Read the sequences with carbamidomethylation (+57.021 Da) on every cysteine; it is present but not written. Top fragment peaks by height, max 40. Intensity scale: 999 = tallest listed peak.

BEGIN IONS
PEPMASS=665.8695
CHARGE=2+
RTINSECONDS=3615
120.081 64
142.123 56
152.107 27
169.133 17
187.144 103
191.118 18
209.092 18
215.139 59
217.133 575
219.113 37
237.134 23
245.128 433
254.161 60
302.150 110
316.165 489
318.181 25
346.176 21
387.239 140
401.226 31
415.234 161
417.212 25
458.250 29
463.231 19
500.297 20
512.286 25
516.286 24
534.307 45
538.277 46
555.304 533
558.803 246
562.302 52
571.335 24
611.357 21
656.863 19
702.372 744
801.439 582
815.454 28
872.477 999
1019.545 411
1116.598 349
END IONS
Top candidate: LTPFAVFPRPW
Confidence: almost certain
Error: +0.8 ppm
Protein match: Acid phosphatase type 7 (ACP7, Q6ZNF0)
Position in protein: 377-387
Species: Homo sapiens
Precursor neutral mass: 1329.724 Da
Peaks accounted for:
120.081  imm F
187.144  a2
191.118  FA-CO internal
215.139  b2
217.133  PF-CO internal
219.113  FA internal
245.128  PF internal
254.161  PR internal
302.150  y2
316.165  PFA internal
318.181  FAV internal
346.176  TPF internal
401.226  y6 2+
415.234  PFAV internal
417.212  TPFA internal
458.250  y3
500.297  VFPR internal
512.286  b5-H2O
538.277  y4-NH3
555.304  y4
558.803  y9 2+
562.302  PFAVF internal
611.357  b6-H2O
656.863  p-H2O 2+
702.372  y5
801.439  y6
872.477  y7
1019.545  y8
1116.598  y9

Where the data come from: This one is from Homo sapiens. Note that fragmentation was by HCD.